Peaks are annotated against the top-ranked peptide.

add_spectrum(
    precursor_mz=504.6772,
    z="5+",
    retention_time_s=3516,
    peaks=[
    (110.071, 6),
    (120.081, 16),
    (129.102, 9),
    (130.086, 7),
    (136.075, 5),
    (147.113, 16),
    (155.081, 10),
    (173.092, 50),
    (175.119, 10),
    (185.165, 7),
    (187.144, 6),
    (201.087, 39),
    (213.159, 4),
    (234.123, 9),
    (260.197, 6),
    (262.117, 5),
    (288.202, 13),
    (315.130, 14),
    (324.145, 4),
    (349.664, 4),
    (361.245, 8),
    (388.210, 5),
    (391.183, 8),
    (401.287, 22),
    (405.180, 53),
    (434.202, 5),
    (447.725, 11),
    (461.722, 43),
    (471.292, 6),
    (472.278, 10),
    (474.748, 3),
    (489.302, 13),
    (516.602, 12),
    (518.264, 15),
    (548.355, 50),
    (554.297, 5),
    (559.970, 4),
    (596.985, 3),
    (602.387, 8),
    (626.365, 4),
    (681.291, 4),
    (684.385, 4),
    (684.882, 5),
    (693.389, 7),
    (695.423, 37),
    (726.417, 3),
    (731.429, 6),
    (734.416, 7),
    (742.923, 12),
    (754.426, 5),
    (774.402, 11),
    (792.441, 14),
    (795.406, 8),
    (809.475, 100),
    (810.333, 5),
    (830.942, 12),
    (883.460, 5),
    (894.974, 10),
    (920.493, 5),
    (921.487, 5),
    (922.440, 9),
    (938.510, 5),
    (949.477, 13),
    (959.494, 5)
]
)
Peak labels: y1+ +K at 147.113, y2+ +I at 260.197, y3+ +T at 361.245, y4+ +Q at 489.302, y5+ +L at 602.387, y6+ +E at 731.429, y11++ at 693.389, y12++ +V at 742.923, b5+ at 681.291, b6++ +Q at 405.180, b7+ +L at 922.440, b7++ at 461.722, b8++ +L at 518.264, b12++ at 774.402, b12+++ at 516.602, b13++ +L at 830.942, b13+++ at 554.297, b14++ +Q at 894.974, b14+++ at 596.985, b15++ +E at 959.494, y1-H2O+ at 129.102, y1-NH3+ at 130.086, y4-H2O+ at 471.292, y4-NH3+ at 472.278, y11-H2O++ at 684.385, y11-NH3++ at 684.882, y12-NH3++ at 734.416, immonium H at 110.071
Sequence: HREEEQLLVQRELQELQTIK
Reliability: 99%
Error: -0.3 ppm
Matched intensity: 38%
Bond coverage: 13 of 19
Observed mass: 2518.350 Da
Residues the ladder does not order: H1-E5, Q10-E12
Another precursor seems to contribute: AENFFILR (2+, m/z 505.28): y1+ at 175.119, b2+ at 201.087, y2+ at 288.202, b3+ at 315.130, y3+ at 401.287, y4+ at 548.355, y5+ at 695.423, y7+ at 938.510

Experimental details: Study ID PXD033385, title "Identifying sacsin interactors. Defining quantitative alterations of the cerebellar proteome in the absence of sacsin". Species listed for the study: Homo sapiens and Mus musculus. Recorded for this sample: strain: C57BL/6; material: cerebellum; genotype: wild type; extract: whole tissue lysate (8 M urea); method: Orbitrap Exploris 480. The digest was prepared with trypsin. The fragmentation method was HCD.